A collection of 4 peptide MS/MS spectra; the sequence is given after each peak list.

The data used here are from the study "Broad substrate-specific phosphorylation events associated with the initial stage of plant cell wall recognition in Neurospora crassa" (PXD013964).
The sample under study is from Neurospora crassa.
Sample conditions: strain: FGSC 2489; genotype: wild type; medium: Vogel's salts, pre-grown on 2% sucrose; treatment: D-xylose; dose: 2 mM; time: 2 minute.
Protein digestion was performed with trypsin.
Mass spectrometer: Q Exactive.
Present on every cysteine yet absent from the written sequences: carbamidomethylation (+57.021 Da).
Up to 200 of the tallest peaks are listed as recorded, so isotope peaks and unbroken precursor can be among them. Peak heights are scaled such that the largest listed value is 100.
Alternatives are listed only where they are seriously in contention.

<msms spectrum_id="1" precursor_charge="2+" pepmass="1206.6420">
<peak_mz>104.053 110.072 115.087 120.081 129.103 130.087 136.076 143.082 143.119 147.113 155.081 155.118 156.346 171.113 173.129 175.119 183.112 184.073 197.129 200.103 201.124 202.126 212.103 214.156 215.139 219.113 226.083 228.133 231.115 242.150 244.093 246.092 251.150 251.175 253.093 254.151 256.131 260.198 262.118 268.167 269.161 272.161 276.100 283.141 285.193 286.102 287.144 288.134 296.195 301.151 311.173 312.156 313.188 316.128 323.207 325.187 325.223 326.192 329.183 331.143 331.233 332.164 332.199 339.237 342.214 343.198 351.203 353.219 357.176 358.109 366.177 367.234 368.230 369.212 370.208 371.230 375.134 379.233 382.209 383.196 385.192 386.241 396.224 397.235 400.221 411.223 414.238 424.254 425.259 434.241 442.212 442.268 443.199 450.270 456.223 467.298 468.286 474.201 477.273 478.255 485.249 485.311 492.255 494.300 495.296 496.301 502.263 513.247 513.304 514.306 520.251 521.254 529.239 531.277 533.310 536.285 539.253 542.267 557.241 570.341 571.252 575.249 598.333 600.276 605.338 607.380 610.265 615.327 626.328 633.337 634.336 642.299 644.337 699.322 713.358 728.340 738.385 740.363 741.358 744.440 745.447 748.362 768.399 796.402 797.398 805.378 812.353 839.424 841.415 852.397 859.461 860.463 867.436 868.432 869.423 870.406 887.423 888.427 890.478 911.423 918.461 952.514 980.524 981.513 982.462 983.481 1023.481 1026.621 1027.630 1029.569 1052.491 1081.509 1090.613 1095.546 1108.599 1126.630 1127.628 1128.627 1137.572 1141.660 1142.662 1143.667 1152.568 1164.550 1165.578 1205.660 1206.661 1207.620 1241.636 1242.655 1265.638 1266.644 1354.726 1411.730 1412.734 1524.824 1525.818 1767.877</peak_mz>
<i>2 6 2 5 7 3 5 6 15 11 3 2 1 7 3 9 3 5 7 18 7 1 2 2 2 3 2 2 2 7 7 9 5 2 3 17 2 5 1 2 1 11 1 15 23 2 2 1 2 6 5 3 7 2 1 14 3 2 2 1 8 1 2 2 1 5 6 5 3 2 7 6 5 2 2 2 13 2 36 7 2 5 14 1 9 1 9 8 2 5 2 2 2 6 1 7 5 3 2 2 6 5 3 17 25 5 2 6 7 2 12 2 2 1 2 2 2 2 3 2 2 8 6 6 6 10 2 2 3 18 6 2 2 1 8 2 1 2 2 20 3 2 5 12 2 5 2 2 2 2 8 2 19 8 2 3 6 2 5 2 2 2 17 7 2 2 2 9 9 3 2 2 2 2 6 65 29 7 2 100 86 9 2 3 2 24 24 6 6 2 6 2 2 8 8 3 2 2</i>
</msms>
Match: AAGITVMNEIGLDPGIDHLYAIK picked at isotope +1
Chance of being right: 0.99
Taxon: Neurospora crassa
Ions assigned: [(104.053, "imm(M)"), (110.072, "imm(H)"), (115.087, "a2"), (129.103, "y1-18"), (130.087, "y1-17"), (136.076, "imm(Y)"), (143.082, "b2"), (147.113, "y1"), (200.103, "b3"), (242.150, "internal AGI"), (254.151, "internal GIT-18"), (260.198, "y2"), (268.167, "internal PGI"), (272.161, "internal GIT"), (285.193, "a4"), (313.188, "b4"), (331.233, "y3"), (332.164, "internal TVM"), (343.198, "internal AGIT"), (357.176, "internal NEI"), (366.177, "internal IDH"), (371.230, "internal GITV"), (375.134, "internal MNE"), (386.241, "a5"), (396.224, "b5-18"), (414.238, "b5"), (474.201, "internal VMNE"), (477.273, "y4-17"), (485.249, "internal HLYA"), (485.311, "a6"), (494.300, "y4"), (495.296, "b6-18"), (496.301, "b6-18 isotope"), (513.304, "b6"), (514.306, "b6 isotope"), (520.251, "internal PGIDH"), (521.254, "internal PGIDH isotope"), (529.239, "internal DHLY"), (607.380, "y5"), (626.328, "b7-18"), (633.337, "internal PGIDHL"), (634.336, "internal PGIDHL isotope"), (644.337, "b7"), (740.363, "b8-18"), (741.358, "b8-17"), (744.440, "y6"), (745.447, "y6 isotope"), (859.461, "y7"), (860.463, "y7 isotope"), (869.423, "b9-18"), (870.406, "b9-17"), (887.423, "b9"), (888.427, "b9 isotope"), (983.481, "b10-17"), (1029.569, "y9"), (1108.599, "y10-18"), (1126.630, "y10"), (1127.628, "y10 isotope"), (1128.627, "y10 2nd isotope"), (1241.636, "y11"), (1354.726, "y12"), (1411.730, "y13"), (1412.734, "y13 isotope"), (1524.824, "y14"), (1525.818, "y14 isotope")]

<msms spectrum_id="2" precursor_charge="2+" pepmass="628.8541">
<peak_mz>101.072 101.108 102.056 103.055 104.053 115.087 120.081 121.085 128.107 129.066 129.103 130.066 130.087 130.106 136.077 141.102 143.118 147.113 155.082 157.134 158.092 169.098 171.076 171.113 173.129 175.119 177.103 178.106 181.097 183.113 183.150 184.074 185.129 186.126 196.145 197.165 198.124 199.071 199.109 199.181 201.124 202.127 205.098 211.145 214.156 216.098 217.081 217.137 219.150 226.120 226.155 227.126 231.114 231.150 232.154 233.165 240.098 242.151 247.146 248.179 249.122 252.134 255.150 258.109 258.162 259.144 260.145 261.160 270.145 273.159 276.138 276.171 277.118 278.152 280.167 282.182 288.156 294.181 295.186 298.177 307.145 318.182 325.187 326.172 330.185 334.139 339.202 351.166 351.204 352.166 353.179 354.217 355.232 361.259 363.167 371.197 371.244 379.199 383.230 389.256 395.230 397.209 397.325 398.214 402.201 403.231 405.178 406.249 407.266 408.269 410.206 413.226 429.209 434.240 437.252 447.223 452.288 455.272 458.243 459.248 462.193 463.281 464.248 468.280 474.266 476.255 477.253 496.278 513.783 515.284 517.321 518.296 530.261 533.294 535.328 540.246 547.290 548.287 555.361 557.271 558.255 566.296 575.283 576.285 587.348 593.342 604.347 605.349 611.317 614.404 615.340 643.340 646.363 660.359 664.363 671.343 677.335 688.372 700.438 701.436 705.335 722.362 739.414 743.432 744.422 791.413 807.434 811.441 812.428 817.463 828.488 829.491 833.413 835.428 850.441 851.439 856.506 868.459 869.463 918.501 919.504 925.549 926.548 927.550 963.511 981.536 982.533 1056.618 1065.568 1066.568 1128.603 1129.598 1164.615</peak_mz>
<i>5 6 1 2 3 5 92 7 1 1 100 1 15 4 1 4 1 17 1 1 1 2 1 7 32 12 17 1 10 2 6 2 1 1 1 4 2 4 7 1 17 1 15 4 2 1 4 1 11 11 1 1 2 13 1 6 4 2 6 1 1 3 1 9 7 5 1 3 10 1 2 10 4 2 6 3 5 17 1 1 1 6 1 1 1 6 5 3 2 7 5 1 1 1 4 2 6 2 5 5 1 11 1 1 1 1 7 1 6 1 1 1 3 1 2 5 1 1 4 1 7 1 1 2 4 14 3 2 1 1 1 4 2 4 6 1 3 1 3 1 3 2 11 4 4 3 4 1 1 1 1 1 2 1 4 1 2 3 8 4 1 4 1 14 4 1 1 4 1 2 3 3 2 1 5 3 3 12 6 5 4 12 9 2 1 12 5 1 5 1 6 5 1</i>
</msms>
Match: KFLGFEQIFK
Chance of being right: 0.99
Taxon: Neurospora crassa
Ions assigned: [(101.072, "imm(Q)"), (101.108, "a1"), (102.056, "imm(E)"), (120.081, "imm(F)"), (121.085, "imm(F) isotope"), (129.103, "y1-18"), (130.087, "y1-17"), (130.106, "y1-18 isotope"), (147.113, "y1"), (248.179, "a2"), (258.162, "b2-18"), (259.144, "b2-17"), (260.145, "b2-17 isotope"), (276.171, "b2"), (294.181, "y2"), (295.186, "y2 isotope"), (318.182, "internal FLG"), (334.139, "internal GFE"), (353.179, "b6-17^2"), (361.259, "a3"), (371.244, "b3-18"), (389.256, "b3"), (397.209, "y6-18^2"), (405.178, "internal FEQ"), (407.266, "y3"), (408.269, "y3 isotope"), (447.223, "internal LGFE"), (518.296, "y4-17"), (535.328, "y4"), (547.290, "b9-17^2"), (593.342, "b5"), (646.363, "y5-18"), (664.363, "y5"), (811.441, "y6"), (833.413, "b7-17"), (850.441, "b7"), (851.439, "b7 isotope"), (868.459, "y7"), (869.463, "y7 isotope"), (981.536, "y8"), (982.533, "y8 isotope"), (1128.603, "y9"), (1129.598, "y9 isotope")]

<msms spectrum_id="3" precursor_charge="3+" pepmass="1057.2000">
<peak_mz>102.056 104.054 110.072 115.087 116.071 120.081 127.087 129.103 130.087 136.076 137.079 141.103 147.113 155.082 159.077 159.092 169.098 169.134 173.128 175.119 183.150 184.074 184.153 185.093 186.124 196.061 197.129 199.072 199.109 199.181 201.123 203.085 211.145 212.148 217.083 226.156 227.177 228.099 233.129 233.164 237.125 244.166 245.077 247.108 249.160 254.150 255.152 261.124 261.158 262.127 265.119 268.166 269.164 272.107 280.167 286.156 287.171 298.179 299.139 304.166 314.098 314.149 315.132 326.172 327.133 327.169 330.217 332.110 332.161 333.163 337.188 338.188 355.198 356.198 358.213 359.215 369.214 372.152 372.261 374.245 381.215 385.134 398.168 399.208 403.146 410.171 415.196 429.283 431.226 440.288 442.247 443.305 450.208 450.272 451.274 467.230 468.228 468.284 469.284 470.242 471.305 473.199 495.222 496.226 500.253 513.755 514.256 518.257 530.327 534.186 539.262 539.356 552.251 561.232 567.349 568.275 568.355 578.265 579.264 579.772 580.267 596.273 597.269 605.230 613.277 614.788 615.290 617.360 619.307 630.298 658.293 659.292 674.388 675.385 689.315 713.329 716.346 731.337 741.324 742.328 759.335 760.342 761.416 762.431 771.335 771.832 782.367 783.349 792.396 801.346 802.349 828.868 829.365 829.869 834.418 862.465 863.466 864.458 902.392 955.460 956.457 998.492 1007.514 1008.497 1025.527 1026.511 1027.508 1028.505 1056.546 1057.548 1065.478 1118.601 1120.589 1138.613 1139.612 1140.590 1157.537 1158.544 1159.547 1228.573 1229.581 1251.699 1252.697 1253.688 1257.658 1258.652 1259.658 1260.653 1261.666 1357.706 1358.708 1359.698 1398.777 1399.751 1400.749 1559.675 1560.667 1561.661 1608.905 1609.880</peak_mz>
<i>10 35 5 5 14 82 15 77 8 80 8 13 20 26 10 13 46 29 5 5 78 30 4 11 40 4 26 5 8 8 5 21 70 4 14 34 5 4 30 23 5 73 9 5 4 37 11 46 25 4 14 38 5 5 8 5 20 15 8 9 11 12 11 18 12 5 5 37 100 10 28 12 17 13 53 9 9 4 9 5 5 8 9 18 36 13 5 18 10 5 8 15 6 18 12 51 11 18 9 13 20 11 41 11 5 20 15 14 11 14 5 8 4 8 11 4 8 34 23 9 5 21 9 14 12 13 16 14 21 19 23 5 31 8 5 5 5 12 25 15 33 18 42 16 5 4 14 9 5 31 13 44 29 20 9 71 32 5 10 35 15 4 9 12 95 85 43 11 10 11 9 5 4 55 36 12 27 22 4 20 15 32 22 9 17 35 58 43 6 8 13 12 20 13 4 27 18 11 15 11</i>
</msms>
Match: YPAYYTPVAMASEDPLFLLYTSGSTGKPK picked at isotope +2
Chance of being right: 0.95
Taxon: Neurospora crassa
Ions assigned: [(102.056, "imm(E)"), (104.054, "imm(M)"), (120.081, "imm(F)"), (129.103, "y1-18"), (130.087, "y1-17"), (136.076, "imm(Y)"), (137.079, "imm(Y) isotope"), (141.103, "internal PA-28"), (147.113, "y1"), (159.077, "internal AS"), (169.098, "internal PA"), (169.134, "internal PV-28"), (183.150, "internal PL-28"), (184.153, "internal PL-28 isotope"), (186.124, "internal GK"), (197.129, "internal PV"), (199.072, "internal SE-18"), (199.109, "internal TP"), (199.181, "internal LL-28"), (203.085, "internal AM"), (211.145, "internal PL"), (212.148, "internal PL isotope"), (217.083, "internal SE"), (226.156, "y2-18"), (227.177, "internal LL"), (233.129, "a2"), (233.164, "internal LF-28"), (237.125, "internal YT-28"), (244.166, "y2"), (245.077, "internal ED"), (247.108, "internal YT-18"), (261.124, "b2"), (261.158, "internal LF"), (262.127, "b2 isotope"), (265.119, "internal YT"), (268.166, "internal PVA"), (269.164, "internal TGK-18"), (280.167, "internal TPV-18"), (287.171, "internal TGK"), (298.179, "internal TPV"), (299.139, "internal YY-28"), (304.166, "a3"), (314.098, "internal SED-18"), (314.149, "b3-18"), (326.172, "internal DPL"), (327.133, "internal YY"), (332.110, "internal SED"), (332.161, "b3"), (333.163, "b3 isotope"), (358.213, "internal PLF"), (359.215, "internal PLF isotope"), (369.214, "internal TPVA"), (372.261, "y3"), (374.245, "internal LFL"), (381.215, "y8^2"), (399.208, "internal PVAM"), (403.146, "internal ASED"), (429.283, "y4"), (467.230, "a4"), (470.242, "internal PVAMA"), (495.222, "b4"), (496.226, "b4 isotope"), (530.327, "y5"), (596.273, "internal PAYYT"), (617.360, "y6"), (630.298, "a5"), (658.293, "b5"), (659.292, "b5 isotope"), (674.388, "y7"), (675.385, "y7 isotope"), (731.337, "a6"), (741.324, "b6-18"), (742.328, "b6-18 isotope"), (759.335, "b6"), (760.342, "b6 isotope"), (761.416, "y8"), (862.465, "y9"), (863.466, "y9 isotope"), (955.460, "b8"), (956.457, "b8 isotope"), (1007.514, "y10-18"), (1025.527, "y10"), (1138.613, "y11"), (1139.612, "y11 isotope"), (1157.537, "b10"), (1158.544, "b10 isotope"), (1159.547, "b10 2nd isotope"), (1228.573, "b11"), (1229.581, "b11 isotope"), (1251.699, "y12"), (1252.697, "y12 isotope"), (1398.777, "y13"), (1559.675, "b14"), (1560.667, "b14 isotope"), (1561.661, "b14 2nd isotope"), (1608.905, "y15")]

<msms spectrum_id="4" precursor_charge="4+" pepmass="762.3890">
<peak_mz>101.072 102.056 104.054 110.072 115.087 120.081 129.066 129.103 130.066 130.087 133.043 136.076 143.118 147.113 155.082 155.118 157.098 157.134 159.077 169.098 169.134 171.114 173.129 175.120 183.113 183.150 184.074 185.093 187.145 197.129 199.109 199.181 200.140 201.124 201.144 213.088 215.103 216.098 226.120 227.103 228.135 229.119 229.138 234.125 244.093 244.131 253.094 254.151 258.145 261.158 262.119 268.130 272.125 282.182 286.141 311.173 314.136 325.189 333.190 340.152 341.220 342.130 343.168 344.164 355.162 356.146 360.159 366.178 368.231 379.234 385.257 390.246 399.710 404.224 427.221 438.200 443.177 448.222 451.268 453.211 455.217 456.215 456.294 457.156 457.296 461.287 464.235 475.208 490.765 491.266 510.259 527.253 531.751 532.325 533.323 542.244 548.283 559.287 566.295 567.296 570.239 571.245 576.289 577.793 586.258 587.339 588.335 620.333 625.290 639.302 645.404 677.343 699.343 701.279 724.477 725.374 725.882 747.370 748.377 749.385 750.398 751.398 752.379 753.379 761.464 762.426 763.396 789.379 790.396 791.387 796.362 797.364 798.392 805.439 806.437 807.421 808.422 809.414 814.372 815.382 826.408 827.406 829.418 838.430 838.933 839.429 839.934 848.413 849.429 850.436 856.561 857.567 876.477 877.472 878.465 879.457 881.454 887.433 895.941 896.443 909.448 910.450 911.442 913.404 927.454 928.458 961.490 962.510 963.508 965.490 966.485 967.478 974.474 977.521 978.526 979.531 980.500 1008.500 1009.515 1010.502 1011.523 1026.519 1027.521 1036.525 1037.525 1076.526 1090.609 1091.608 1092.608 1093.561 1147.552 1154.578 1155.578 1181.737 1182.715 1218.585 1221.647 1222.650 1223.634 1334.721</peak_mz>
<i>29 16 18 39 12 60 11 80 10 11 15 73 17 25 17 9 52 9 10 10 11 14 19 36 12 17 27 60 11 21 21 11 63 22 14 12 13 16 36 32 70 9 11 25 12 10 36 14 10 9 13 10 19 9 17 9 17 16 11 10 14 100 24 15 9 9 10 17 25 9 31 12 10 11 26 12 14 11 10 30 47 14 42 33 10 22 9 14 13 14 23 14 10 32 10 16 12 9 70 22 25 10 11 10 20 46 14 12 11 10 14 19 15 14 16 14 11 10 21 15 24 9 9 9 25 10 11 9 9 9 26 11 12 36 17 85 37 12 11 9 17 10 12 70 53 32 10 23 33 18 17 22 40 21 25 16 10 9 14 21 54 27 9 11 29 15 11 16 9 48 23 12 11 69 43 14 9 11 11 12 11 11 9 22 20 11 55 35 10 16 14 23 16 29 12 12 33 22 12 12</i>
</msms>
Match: LSLHDPYTVAGVDPEDLMLTACLAASRK picked at isotope +3
Chance of being right: 0.99
Taxon: Neurospora crassa
Ions assigned: [(102.056, "imm(E)"), (104.054, "imm(M)"), (110.072, "imm(H)"), (129.103, "y1-18"), (130.087, "y1-17"), (133.043, "imm(C(cam))"), (136.076, "imm(Y)"), (147.113, "y1"), (173.129, "a2"), (183.113, "b2-18"), (201.124, "b2"), (228.135, "internal VAG"), (229.138, "internal VAG isotope"), (272.125, "internal GVD"), (342.130, "internal DPE"), (360.159, "internal DLM"), (366.178, "internal LHD"), (390.246, "y3"), (451.268, "b4"), (453.211, "internal SLHD"), (455.217, "internal PEDL"), (457.156, "internal DPED"), (461.287, "y4"), (464.235, "b8^2"), (532.325, "y5"), (548.283, "b5-18"), (559.287, "y15^3"), (566.295, "b5"), (567.296, "b5 isotope"), (577.793, "b11^2"), (586.258, "internal PEDLM"), (645.404, "y6"), (699.343, "internal PEDLML"), (725.374, "y13^2"), (725.882, "y13^2 isotope"), (805.439, "y7"), (806.437, "y7 isotope"), (826.408, "b7"), (827.406, "b7 isotope"), (829.418, "y15-18^2"), (838.430, "y15^2"), (838.933, "y15^2 isotope"), (839.429, "y15^2 2nd isotope"), (839.934, "y15^2 3rd isotope"), (876.477, "y8"), (887.433, "y16-17^2"), (895.941, "y16^2"), (896.443, "y16^2 isotope"), (909.448, "b8-18"), (910.450, "b8-18 isotope"), (927.454, "b8"), (928.458, "b8 isotope"), (965.490, "y18-17^2"), (977.521, "y9"), (978.526, "y9 isotope"), (979.531, "y9 2nd isotope"), (1008.500, "b9-18"), (1026.519, "b9"), (1027.521, "b9 isotope"), (1090.609, "y10"), (1091.608, "y10 isotope"), (1092.608, "y10 2nd isotope"), (1154.578, "b11"), (1155.578, "b11 isotope"), (1221.647, "y11"), (1222.650, "y11 isotope"), (1334.721, "y12")]